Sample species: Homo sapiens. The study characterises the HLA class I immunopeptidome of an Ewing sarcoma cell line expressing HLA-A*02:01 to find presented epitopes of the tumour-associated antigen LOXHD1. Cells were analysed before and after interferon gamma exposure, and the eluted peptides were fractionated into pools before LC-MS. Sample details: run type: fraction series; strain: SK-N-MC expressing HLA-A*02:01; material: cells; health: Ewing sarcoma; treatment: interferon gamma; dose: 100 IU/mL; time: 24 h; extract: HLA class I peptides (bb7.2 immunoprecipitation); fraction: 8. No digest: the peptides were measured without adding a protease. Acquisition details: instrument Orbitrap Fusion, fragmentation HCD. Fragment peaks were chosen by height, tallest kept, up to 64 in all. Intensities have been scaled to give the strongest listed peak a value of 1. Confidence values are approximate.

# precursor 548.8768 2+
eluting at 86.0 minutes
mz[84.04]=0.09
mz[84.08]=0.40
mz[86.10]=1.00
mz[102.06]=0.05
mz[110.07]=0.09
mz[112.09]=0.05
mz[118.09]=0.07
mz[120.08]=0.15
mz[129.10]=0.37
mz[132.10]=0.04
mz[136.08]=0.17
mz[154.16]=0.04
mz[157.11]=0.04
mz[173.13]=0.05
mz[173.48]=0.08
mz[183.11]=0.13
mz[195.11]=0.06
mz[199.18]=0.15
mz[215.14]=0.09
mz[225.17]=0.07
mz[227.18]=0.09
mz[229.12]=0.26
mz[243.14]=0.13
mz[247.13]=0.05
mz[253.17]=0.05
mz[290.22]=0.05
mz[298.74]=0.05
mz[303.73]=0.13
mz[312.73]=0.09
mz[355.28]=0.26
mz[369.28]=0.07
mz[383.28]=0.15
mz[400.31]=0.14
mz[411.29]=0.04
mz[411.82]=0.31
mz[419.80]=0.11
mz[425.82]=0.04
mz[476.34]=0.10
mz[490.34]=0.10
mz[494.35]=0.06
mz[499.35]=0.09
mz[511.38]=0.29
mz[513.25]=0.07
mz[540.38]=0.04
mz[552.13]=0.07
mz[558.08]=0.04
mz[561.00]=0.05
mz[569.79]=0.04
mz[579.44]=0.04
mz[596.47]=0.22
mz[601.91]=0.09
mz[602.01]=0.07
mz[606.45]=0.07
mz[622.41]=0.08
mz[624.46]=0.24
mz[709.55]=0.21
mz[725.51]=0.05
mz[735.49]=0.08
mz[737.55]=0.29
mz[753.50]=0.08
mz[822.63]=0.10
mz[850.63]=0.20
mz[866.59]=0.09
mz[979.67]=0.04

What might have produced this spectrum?
RLLKILLEV (confidence 0.99)

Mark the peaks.
- 84.04: Imm-E-H2O
- 84.08: Imm-K-NH3
- 86.10: Imm-L/I
- 102.06: Imm-E
- 112.09: Imm-R-NH3
- 118.09: y1
- 199.18: internal LL-CO
- 215.14: internal LE-CO
- 227.18: internal LL
- 229.12: y2-H2O
- 243.14: internal LE
- 247.13: y2
- 253.17: b2-NH3
- 303.73: b5-H2O++
- 312.73: b5++
- 369.28: b6++
- 383.28: b3
- 425.82: b7++
- 490.34: b8++
- 494.35: b4-NH3
- 511.38: b4
- 596.47: a5
- 606.45: b5-H2O
- 624.46: b5
- 709.55: a6
- 737.55: b6
- 822.63: a7
- 850.63: b7
- 979.67: b8

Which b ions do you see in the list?
b3, b4, b5, b6, b7 and b8.

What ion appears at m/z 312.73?
At m/z 312.73: b5++, corresponding to the first 5 residues (RLLKI), charge 2+.